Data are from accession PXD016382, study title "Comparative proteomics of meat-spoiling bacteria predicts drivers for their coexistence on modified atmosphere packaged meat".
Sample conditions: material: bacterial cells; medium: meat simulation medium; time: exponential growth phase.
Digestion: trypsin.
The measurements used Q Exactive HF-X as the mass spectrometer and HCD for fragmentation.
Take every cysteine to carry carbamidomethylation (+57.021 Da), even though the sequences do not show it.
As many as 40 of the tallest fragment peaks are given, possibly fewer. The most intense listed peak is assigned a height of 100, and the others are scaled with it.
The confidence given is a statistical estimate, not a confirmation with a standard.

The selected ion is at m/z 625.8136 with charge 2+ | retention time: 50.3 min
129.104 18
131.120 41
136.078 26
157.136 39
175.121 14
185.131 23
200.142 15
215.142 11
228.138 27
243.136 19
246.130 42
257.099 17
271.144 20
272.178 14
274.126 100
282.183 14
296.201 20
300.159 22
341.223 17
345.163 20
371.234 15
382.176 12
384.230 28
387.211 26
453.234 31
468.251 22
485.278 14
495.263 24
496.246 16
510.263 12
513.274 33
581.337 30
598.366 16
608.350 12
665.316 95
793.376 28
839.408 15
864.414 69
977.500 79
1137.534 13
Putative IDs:
  ICLAQPDMFR (99%)
Formula: C54H87N15O15S2 | Calculated monoisotopic mass: 1249.5947 Da | Explained intensity: 52% | Backbone bonds with an ion: 7 of 9 | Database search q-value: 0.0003
Peak identities:
| m/z | ion |
|---|---|
| 157.136 | int. LA-CO |
| 175.121 | y1 |
| 185.131 | int. LA |
| 246.130 | a2 |
| 274.126 | b2 |
| 345.163 | int. CLA |
| 387.211 | b3 |
| 453.234 | y3 |
| 665.316 | y5 |
| 793.376 | y6 |
| 864.414 | y7 |
| 977.500 | y8 |
| 1137.534 | y9 |